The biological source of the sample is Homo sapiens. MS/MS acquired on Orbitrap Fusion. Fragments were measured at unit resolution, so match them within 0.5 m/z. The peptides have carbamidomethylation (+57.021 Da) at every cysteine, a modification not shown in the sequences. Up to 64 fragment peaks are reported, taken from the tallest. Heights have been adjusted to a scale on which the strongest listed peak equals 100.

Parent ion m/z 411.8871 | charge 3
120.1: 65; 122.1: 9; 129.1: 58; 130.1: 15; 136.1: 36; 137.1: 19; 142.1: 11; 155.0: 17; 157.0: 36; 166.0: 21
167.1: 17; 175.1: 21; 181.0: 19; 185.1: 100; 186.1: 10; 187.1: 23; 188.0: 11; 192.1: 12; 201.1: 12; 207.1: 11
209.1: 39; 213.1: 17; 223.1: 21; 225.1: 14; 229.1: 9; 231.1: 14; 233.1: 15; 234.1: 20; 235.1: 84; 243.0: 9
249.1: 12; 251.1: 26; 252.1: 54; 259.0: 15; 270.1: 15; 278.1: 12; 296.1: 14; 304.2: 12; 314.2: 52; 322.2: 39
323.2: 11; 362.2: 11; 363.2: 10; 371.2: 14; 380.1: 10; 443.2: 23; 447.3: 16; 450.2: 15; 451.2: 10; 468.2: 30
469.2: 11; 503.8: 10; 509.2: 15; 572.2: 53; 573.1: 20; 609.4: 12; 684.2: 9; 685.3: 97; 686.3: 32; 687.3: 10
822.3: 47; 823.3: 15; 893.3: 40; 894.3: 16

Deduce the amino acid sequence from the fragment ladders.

The precursor m/z of 411.8871 at charge 3+ translates to a neutral mass of 1232.639 Da.

Take water plus a proton (19.018) as the start and read the y series from the C-terminus:
y(n) 185.1: +166.1 = a stretch that the mass alone does not identify
y(n) 314.2: +129.1 = E
y(n) 443.2: +129.0 = E
y(n) 572.2: +129.0 = E
y(n) 685.3: +113.1 = L/I
y(n) 822.3: +137.0 = H
y(n) 893.3: +71.0 = A
Interval from the last y ion to the full peptide (MH+): 340.3 = a stretch that the mass alone does not identify

Sequence with mass gaps: (340.3 Da)AHLEEE(166.1 Da). Each L may be isoleucine.

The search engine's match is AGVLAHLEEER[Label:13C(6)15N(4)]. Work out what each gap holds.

AGVL weighs 340.211, for the gap of 340.3.
R[Label:13C(6)15N(4)] weighs 166.109, for the gap of 166.1.
Calculated mass 1232.639 Da; observed 1232.639 Da.

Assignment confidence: near certain, 99%
Peak identities: y1 (185.1) | y2 (314.2) | y3 (443.2) | y4 (572.2) | y5 (685.3) | y6 (822.3) | y7 (893.3) | y7²⁺ (447.3) | y8²⁺ (503.8) | b2 (129.1) | y2-H2O (296.1) | y4 iso1 (573.1) | y5 iso1 (686.3) | y6 iso1 (823.3) | y7 iso1 (894.3)